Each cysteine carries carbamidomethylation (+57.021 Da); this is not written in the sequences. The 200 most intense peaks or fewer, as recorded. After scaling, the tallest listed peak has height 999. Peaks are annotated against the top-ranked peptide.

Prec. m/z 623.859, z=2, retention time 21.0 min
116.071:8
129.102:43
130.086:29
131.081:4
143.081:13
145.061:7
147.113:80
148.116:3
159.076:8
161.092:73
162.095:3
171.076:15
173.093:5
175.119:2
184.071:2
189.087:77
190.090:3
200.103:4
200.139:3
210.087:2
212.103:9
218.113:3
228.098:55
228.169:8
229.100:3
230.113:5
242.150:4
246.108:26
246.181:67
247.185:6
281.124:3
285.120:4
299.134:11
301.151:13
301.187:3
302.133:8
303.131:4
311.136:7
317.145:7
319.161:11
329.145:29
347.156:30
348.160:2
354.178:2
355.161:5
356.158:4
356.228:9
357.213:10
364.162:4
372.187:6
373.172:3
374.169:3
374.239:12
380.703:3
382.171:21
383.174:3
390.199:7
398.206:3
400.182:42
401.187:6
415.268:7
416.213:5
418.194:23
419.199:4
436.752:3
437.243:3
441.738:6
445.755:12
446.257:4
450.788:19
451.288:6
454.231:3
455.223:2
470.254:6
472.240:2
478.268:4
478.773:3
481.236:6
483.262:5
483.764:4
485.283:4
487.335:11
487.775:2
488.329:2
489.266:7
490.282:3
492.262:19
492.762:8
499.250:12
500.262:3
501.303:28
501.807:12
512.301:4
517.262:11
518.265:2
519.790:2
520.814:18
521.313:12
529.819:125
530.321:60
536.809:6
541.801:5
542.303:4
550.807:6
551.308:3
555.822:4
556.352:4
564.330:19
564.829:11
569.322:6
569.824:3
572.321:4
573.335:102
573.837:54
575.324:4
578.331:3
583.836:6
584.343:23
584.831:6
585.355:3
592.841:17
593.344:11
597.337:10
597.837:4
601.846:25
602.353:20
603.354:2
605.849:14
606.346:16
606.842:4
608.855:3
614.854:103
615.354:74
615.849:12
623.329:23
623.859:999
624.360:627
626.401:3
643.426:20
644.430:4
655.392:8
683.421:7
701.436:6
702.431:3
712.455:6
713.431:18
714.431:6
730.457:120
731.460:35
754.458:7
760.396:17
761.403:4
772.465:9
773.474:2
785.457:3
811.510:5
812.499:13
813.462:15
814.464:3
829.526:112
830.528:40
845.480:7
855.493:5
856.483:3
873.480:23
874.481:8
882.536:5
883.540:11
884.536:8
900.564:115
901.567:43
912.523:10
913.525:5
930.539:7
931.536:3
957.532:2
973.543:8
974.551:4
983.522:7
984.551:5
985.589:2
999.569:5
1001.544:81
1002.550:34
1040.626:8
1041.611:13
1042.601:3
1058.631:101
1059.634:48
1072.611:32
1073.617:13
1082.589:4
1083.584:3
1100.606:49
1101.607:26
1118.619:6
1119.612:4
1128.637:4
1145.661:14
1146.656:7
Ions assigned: y1 +K at 147.113 | y2 +V at 246.181 | y3 +Q at 374.239 | y5 +RL at 643.426 | y6 +S at 730.457 | y7 +V at 829.526 | y7++ at 415.268 | y8 +A at 900.564 | y8++ at 450.788 | y10 +GT at 1058.631 | y10++ at 529.819 | y11 +S at 1145.661 | y11++ at 573.335 | b2 +TS at 189.087 | b3 +G at 246.108 | b4 +T at 347.156 | b5 +A at 418.194 | b6 +V at 517.262 | b8 +SR at 760.396 | b8++ at 380.703 | b9 +L at 873.480 | b9++ at 437.243 | b10 +Q at 1001.544 | b11 +V at 1100.606 | b11++ at 550.807 | y1-H2O at 129.102 | y1-NH3 at 130.086 | y2-H2O at 228.169 | y3-H2O at 356.228 | y3-NH3 at 357.213 | y5-NH3 at 626.401 | y6-NH3 at 713.431 | y7-H2O at 811.510 | y7-NH3 at 812.499 | y8-NH3 at 883.540 | y10-H2O at 1040.626 | y10-NH3 at 1041.611 | y10-H2O++ at 520.814 | y11-NH3 at 1128.637 | y11-H2O++ at 564.330 | b2-H2O at 171.076 | b3-H2O at 228.098 | b4-H2O at 329.145 | b5-H2O at 400.182 | b6-H2O at 499.250 | b8-NH3++ at 372.187 | b10-H2O at 983.522 | b10-H2O++ at 492.262 | b11-H2O at 1082.589 | b11-H2O++ at 541.801 | a2 at 161.092 | a3 at 218.113 | a4 at 319.161 | a5 at 390.199 | a6 at 489.266 | a9 at 845.480 | a10 at 973.543 | a11 at 1072.611 | precursor-H2O++ at 614.854 | precursor++ at 623.859 | int(GT-CO) at 131.081 | int(SG) at 145.061 | int(GT) at 159.076 | int(TA) at 173.093 | int(GTA-H2O) at 212.103 | int(GTA) at 230.113 | int(LQ) at 242.150 | int(SGTA) at 317.145 | int(SRLQ) at 485.283 | y1 M+1 at 148.116 | a2 M+1 at 162.095 | b2 M+1 at 190.090 | b3-H2O M+1 at 229.100 | y2 M+1 at 247.185 | b4 M+1 at 348.160 | b5-H2O M+1 at 401.187 | b5 M+1 at 419.199 | y8++ M+1 at 451.288 | b10-H2O++ M+1 at 492.762 | b6 M+1 at 518.265 | y10-H2O++ M+1 at 521.313 | y10++ M+1 at 530.321 | b11-H2O++ M+1 at 542.303 | b11++ M+1 at 551.308 | y11-H2O++ M+1 at 564.829 | y11++ M+1 at 573.837 | precursor-H2O++ M+1 at 615.354 | precursor++ M+1 at 624.360 | y5 M+1 at 644.430 | y6-NH3 M+1 at 714.431 | y6 M+1 at 731.460 | b8 M+1 at 761.403 | y7 M+1 at 830.528 | b9 M+1 at 874.481 | y8-NH3 M+1 at 884.536 | y8 M+1 at 901.567 | a10 M+1 at 974.551 | b10 M+1 at 1002.550 | y10 M+1 at 1059.634 | a11 M+1 at 1073.617 | b11-H2O M+1 at 1083.584 | b11 M+1 at 1101.607 | y11 M+1 at 1146.656
Candidates, best first:
#1 TSGTAVSRLQVK: 99%
Modifications: none
Theoretical neutral mass: 1245.7041 Da
Share of listed intensity explained: 87%
Neutral mass: 1245.703 Da
Order not shown by the fragments: none

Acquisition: Recorded for this sample: run type: standard. Fragmentation type: HCD. No biological sample was used; the peptides were synthesised.